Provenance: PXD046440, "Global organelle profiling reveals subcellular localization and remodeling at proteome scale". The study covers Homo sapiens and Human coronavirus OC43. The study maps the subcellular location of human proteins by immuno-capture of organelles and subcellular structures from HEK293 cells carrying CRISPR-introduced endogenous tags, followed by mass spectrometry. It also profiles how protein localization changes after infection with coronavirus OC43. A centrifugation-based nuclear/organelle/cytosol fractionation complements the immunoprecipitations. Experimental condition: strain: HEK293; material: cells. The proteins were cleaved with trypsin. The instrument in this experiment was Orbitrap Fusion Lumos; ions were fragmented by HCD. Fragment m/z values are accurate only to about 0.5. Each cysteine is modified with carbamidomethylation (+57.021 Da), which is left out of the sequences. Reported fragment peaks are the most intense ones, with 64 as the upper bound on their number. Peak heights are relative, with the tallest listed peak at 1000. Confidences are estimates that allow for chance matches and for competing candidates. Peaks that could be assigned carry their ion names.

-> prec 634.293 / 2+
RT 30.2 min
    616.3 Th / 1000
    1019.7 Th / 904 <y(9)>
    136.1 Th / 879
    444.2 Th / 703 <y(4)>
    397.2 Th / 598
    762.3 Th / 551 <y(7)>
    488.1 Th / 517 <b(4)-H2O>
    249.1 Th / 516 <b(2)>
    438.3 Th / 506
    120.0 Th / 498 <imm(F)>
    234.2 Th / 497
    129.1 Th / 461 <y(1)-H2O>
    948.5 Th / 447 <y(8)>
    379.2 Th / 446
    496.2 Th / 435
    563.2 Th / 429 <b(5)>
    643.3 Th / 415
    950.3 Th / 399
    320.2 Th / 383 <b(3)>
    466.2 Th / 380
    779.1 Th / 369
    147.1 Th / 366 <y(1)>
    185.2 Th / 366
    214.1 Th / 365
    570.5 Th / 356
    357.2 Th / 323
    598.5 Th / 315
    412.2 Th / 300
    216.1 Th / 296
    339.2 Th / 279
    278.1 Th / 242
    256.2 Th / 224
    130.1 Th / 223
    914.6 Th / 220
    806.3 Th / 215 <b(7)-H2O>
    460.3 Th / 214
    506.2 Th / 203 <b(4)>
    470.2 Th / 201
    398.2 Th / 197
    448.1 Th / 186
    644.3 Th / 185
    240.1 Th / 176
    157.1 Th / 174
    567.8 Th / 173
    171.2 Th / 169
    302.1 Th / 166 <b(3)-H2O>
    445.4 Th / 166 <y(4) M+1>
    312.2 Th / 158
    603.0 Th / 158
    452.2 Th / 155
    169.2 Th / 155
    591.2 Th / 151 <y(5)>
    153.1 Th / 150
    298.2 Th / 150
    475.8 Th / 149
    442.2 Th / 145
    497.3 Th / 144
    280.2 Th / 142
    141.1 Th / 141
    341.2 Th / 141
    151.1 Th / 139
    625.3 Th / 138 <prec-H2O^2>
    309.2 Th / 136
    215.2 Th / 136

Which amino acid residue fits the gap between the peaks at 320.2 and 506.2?
That is a gap of 186.0, so it matches tryptophan (W) (residue mass 186.1).

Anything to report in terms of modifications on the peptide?
The answer is yes: oxidation on M2.

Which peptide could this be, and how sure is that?
  TM(+15.99)AWGNFPAEK - 0.99

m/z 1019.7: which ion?
m/z 1019.7 is identified as y(9), representing the last 9 residues (AWGNFPAEK), charge 1+.

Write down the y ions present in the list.
y1, y4, y5, y7, y8 and y9.